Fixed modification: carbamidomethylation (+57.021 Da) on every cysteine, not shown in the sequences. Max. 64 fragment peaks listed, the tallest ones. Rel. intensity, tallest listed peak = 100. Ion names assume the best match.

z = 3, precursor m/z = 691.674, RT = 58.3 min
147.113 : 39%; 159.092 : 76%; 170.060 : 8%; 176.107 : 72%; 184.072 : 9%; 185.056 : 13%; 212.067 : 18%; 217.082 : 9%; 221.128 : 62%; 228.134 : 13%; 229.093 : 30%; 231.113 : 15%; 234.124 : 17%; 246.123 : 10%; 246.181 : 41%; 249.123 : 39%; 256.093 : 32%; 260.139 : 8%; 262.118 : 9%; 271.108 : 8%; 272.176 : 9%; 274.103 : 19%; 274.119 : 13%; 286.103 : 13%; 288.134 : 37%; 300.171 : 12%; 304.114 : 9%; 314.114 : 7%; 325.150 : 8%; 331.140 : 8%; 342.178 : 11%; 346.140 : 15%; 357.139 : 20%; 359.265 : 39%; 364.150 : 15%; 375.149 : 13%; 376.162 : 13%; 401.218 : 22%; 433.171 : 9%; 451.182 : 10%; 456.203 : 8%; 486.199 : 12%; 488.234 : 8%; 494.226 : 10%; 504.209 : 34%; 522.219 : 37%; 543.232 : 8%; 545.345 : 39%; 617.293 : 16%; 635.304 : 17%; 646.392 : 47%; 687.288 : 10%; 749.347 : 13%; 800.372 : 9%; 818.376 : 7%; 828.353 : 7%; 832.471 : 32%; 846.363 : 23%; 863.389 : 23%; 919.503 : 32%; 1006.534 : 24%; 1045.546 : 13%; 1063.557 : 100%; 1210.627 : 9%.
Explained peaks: 147.113: y(1); 246.181: y(2); 359.265: y(3); 545.345: y(4); 646.392: y(5); 832.471: y(6); 919.503: y(7); 1006.534: y(8); 1063.557: y(9); 1210.627: y(10); 249.123: b(2); 364.150: b(3); 451.182: b(4); 522.219: b(5); 635.304: b(6); 749.347: b(7); 863.389: b(8); 1045.546: y(9)-H2O; 231.113: b(2)-H2O; 346.140: b(3)-H2O; 433.171: b(4)-H2O; 504.209: b(5)-H2O; 617.293: b(6)-H2O; 846.363: b(8)-NH3; 221.128: a(2); 494.226: a(5); 217.082: int(TD); 228.134: int(IN); 229.093: int(NN); 234.124: int(NF-CO); 246.123: int(SW-CO); 256.093: int(DSA-H2O); 260.139: int(WT-CO); 262.118: int(NF); 272.176: int(WL-CO); 274.103: int(DSA); 274.119: int(SW); 286.103: int(TDS-H2O); 288.134: int(WT); 300.171: int(WL); 304.114: int(TDS); 342.178: int(INN); 375.149: int(TDSA); 376.162: int(NNF); 401.218: int(TWL); 159.092: W immonium
Matches:
1) FTDSAINNFGSSWTWLVK (99%)
Molecular formula: C97H137N23O28
Calculated monoisotopic mass: 2072.0003 Da
Intensity explained: 82%
Bond coverage: 16 of 17
Organism: Aliivibrio salmonicida
Order not shown by the fragments: F1-T2

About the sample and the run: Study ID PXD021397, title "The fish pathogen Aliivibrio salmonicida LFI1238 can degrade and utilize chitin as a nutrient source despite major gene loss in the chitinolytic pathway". The analysed material came from Aliivibrio salmonicida LFI1238. The sample: strain: LFI1238; medium: minimal medium with 1% beta-chitin as sole carbon source; time: mid-exponential phase. Digested with trypsin. Which instrument and fragmentation? Q Exactive and HCD.